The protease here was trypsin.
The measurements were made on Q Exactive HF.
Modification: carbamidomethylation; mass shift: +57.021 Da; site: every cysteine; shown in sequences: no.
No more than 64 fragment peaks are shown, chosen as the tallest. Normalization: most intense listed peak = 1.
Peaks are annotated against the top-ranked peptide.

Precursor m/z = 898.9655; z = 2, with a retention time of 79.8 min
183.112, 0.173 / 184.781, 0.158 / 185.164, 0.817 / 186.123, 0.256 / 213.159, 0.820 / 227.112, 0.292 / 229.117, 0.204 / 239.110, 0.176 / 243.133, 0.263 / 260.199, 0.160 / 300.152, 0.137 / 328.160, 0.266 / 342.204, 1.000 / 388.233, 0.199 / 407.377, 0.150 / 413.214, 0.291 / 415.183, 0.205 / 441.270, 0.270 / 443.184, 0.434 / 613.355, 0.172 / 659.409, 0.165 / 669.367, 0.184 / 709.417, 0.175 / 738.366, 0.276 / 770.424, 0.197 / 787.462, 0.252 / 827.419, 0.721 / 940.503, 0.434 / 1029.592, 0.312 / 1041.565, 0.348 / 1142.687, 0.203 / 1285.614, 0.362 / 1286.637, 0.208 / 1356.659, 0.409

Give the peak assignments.
227.112 = y2 +HA, 328.160 = y3 +T, 443.184 = y4 +D, 669.367 = y6 +LI, 827.419 = y8 +GT, 940.503 = y9 +L, 1041.565 = y10 +T, 1285.614 = y12 +DE, 1356.659 = y13 +A, 213.159 = b2 +VI, 342.204 = b3 +E, 441.270 = b4 +V, 738.366 = b7-H2O, 185.164 = a2, 229.117 = int. EV, 243.133 = int. IE, 300.152 = int. EVA, 415.183 = int. EVAD

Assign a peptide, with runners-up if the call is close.
VIEVADETLGTLIDTHA (very high)
Further peaks fit a co-eluting peptide: NVQALEIELQSQLALK (2+, m/z 899.01): 413.214 = b4, 659.409 = y6, 787.462 = y7, 1029.592 = y9